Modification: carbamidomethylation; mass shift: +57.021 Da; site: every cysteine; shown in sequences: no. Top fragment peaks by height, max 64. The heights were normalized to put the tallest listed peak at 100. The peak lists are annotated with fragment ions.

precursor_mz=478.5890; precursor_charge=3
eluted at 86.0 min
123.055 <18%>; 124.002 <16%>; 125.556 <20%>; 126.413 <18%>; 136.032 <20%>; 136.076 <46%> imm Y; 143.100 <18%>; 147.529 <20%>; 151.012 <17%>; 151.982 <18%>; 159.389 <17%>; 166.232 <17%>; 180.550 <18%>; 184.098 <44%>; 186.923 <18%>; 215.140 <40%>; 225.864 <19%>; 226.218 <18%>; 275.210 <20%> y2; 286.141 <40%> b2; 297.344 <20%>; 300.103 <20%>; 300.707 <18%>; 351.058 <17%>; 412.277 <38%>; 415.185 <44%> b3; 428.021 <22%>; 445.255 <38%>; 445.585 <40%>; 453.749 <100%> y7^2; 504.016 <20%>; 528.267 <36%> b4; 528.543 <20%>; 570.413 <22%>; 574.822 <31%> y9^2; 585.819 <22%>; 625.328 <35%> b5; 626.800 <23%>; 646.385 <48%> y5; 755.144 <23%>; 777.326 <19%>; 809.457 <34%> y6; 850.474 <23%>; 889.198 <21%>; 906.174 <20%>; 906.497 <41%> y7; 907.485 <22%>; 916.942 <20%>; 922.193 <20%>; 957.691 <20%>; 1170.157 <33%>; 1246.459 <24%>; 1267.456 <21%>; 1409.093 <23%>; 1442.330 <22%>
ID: GK[+100.0160]EIPYELEKK
Probability correct: 0.98
Other candidates: nothing close
Modifications: succinylation on K2; Molecular formula: C65H104N14O22; Mass error: +0.1 ppm; Bond coverage: 6 of 10; Protein: Serine hydroxymethyltransferase, mitochondrial (SHM1, P37292); Measured neutral mass: 1432.745 Da

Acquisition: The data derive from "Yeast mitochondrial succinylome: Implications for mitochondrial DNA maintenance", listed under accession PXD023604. This sample is of Saccharomyces cerevisiae origin. The sample: material: mitochondria (mitoplasts); genotype: wild type; extract: anti-succinyllysine enrichment. Digestion: trypsin. The mass spectrometer used was LTQ Orbitrap Elite, with HCD as the fragmentation method.